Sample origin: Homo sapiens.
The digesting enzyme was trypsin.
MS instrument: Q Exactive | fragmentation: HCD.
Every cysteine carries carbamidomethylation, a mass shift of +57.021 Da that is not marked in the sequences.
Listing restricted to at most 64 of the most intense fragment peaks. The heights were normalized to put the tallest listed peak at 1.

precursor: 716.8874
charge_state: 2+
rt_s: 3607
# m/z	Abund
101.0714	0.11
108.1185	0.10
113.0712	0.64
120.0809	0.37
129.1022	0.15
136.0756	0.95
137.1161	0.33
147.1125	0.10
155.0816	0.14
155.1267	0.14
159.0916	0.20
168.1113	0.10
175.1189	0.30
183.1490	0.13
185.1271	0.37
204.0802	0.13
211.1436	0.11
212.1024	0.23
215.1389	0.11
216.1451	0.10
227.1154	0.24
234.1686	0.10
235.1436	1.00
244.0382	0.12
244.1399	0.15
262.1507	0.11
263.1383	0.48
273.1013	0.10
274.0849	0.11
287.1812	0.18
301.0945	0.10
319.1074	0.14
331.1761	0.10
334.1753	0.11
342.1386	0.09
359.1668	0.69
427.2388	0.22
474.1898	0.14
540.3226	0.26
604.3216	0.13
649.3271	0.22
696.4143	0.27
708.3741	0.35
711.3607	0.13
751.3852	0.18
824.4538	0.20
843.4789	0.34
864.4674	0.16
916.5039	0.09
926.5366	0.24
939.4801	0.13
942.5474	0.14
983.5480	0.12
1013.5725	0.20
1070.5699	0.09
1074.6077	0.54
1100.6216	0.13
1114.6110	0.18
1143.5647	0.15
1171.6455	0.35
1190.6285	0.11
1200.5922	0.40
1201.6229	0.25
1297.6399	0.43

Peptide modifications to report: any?
No, none.

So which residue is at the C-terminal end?
R = arginine.

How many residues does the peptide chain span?
12 residues in total.

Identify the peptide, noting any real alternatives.
SRDPIIFSVGWR
Chance of being right: 99%

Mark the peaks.
175.1189 y1+; 604.3216 y5+; 751.3852 y6+; 864.4674 y7+; 1074.6077 y9+; 244.1399 b2+; 359.1668 b3+; 227.1154 b2-NH3+; 342.1386 b3-NH3+; 216.1451 a2+; 331.1761 a3+; 708.3741 prec-NH3++; 334.1753 int(FSV); 120.0809 imm. F; 159.0916 imm. W

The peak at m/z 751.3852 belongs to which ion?
The ion at m/z 751.3852 is y6+, corresponding to the last 6 residues (FSVGWR), charge 1+.

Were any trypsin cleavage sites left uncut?
Cleavage did not occur after R2; the total is 1.

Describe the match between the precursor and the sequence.
Theory gives m/z 716.8884; the error is then -1.4 ppm.

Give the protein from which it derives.
Ribosome biogenesis protein BMS1 homolog (BMS1, Q14692), residues 938 to 949.